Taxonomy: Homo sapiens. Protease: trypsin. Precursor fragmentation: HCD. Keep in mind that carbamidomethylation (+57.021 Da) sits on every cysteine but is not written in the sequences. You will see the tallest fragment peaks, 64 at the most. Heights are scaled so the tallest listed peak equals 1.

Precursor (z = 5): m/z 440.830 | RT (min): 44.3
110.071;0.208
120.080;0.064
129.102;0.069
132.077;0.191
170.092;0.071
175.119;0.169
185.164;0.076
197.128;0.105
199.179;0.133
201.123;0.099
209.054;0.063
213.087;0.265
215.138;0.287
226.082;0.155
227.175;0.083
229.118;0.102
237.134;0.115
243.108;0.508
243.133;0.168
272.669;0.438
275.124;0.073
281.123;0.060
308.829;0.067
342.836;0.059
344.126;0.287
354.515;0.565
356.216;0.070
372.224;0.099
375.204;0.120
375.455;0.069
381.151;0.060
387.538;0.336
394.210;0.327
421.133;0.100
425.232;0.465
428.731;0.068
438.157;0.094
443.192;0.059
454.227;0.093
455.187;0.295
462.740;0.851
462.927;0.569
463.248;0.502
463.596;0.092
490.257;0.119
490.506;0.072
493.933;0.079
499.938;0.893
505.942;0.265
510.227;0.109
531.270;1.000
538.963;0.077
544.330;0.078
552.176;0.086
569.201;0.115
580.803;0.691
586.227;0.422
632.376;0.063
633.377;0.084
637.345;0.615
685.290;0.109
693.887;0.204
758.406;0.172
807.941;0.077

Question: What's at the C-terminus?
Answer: Residue: arginine (R).

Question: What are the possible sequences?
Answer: NQPDMVELLVHHGADVNRR
Certainty: 90%

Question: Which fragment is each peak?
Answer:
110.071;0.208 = imm. H
120.080;0.064 = unassigned
129.102;0.069 = unassigned
132.077;0.191 = unassigned
170.092;0.071 = unassigned
175.119;0.169 = y1
185.164;0.076 = unassigned
197.128;0.105 = unassigned
199.179;0.133 = LL-CO internal
201.123;0.099 = VE-CO internal
209.054;0.063 = unassigned
213.087;0.265 = PD internal
215.138;0.287 = EL-CO internal
226.082;0.155 = b2-NH3
227.175;0.083 = LL internal
229.118;0.102 = VE internal
237.134;0.115 = VH internal
243.108;0.508 = b2
243.133;0.168 = EL internal
272.669;0.438 = y4²⁺
275.124;0.073 = HH internal
281.123;0.060 = unassigned
308.829;0.067 = y8³⁺
342.836;0.059 = unassigned
344.126;0.287 = PDM internal
354.515;0.565 = y9³⁺
356.216;0.070 = ELL internal
372.224;0.099 = unassigned
375.204;0.120 = unassigned
375.455;0.069 = unassigned
381.151;0.060 = HGAD internal
387.538;0.336 = y10³⁺
394.210;0.327 = y7²⁺
421.133;0.100 = unassigned
425.232;0.465 = y11³⁺
428.731;0.068 = unassigned
438.157;0.094 = b4-NH3
443.192;0.059 = PDMV internal
454.227;0.093 = y8-NH3²⁺
455.187;0.295 = b4
462.740;0.851 = y8²⁺
462.927;0.569 = y12³⁺
463.248;0.502 = unassigned
463.596;0.092 = unassigned
490.257;0.119 = unassigned
490.506;0.072 = unassigned
493.933;0.079 = unassigned
499.938;0.893 = unassigned
505.942;0.265 = y13³⁺
510.227;0.109 = unassigned
531.270;1.000 = y9²⁺
538.963;0.077 = y14³⁺
544.330;0.078 = y4
552.176;0.086 = unassigned
569.201;0.115 = b5-NH3
580.803;0.691 = y10²⁺
586.227;0.422 = b5
632.376;0.063 = unassigned
633.377;0.084 = unassigned
637.345;0.615 = y11²⁺
685.290;0.109 = b6
693.887;0.204 = y12²⁺
758.406;0.172 = y13²⁺
807.941;0.077 = y14²⁺

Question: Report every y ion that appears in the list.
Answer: y1, y4, y7, y8, y9, y10, y11, y12, y13 and y14.

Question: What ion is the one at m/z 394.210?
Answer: m/z 394.210 is labelled y7²⁺, which refers to the last 7 residues (GADVNRR), charge 2+.

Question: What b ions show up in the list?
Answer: b2, b4, b5 and b6.

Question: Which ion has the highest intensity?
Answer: m/z 531.270 corresponds to y9²⁺, i.e. the last 9 residues (HHGADVNRR), charge 2+.